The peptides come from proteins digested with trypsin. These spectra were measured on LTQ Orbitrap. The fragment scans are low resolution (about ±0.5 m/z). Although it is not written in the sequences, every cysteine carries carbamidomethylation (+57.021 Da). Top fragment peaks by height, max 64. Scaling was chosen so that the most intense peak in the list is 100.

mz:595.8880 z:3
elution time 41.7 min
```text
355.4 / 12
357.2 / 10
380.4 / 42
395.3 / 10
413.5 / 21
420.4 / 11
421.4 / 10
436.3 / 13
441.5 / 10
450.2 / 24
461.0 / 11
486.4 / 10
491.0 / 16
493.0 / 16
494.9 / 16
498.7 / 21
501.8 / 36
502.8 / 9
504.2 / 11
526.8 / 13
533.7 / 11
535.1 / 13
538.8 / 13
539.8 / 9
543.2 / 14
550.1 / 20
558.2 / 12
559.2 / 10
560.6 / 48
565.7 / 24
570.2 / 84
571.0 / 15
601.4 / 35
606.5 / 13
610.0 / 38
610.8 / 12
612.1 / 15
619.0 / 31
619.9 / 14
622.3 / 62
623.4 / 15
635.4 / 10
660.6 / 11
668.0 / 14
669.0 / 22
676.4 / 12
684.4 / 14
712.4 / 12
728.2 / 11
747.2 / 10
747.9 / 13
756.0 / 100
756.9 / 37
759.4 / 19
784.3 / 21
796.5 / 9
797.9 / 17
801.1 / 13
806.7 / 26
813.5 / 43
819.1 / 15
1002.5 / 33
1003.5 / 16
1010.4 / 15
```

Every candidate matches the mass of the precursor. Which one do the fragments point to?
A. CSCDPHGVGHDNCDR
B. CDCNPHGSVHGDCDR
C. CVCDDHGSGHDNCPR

The answer is B. For the b and y ions, the match counts are 8 for A, 17 for B and 6 for C.

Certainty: firm
Matched peaks:
450.2,y3
622.3,y5
759.4,y6
1002.5,y9
501.8,y9++
570.2,y10++
619.0,y11++
756.0,y13++
813.5,y14++
550.1,b4
784.3,b6
669.0,b12++
806.7,b14++
623.4,y5 iso1
1003.5,y9 iso1